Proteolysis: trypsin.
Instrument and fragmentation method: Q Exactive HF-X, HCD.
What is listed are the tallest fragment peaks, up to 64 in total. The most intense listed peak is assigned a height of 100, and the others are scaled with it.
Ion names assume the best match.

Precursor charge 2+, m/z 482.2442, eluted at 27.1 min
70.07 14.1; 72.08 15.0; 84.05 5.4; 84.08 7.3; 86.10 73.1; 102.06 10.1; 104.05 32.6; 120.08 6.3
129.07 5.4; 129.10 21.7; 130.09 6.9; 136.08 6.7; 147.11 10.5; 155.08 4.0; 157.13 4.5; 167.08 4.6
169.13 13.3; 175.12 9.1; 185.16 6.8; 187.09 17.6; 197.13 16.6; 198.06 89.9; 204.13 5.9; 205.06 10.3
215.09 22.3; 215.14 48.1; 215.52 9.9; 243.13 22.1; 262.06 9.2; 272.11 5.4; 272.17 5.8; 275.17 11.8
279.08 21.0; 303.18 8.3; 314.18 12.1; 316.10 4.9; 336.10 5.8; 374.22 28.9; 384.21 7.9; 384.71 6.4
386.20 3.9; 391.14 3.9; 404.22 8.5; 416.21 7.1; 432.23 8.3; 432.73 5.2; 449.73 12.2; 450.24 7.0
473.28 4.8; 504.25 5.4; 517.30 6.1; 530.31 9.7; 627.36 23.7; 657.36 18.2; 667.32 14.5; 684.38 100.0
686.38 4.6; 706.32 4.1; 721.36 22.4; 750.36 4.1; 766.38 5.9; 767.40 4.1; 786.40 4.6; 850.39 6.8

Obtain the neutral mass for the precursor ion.
The calculation (m/z − 1.00728) × 2 returns 962.474 Da.

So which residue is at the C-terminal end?
Lysine [K].

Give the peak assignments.
imm E-H2O (84.05); imm K-NH3 (84.08); imm L/I (86.10); imm E (102.06); imm M (104.05); y1-H2O (129.10); y1-NH3 (130.09); y1 (147.11); y2 (204.13); a2 (215.14); b2 (243.13); y3 (275.17); y4-H2O (386.20); y4 (404.22); y5 (517.30); y7-CH4SO (657.36); y7 (721.36); y8-CH4SO (786.40); y8 (850.39)

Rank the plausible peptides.
LEGM(+15.99)IEAGK (99%)
Probable co-eluting peptide: MM(+15.99)GPGVAAGR, charge 2, m/z 481.73; its peaks: y1 (175.12); b2 (279.08); y3 (303.18); b3 (336.10); y4 (374.22); y5 (473.28); y6 (530.31); y7 (627.36); y8 (684.38)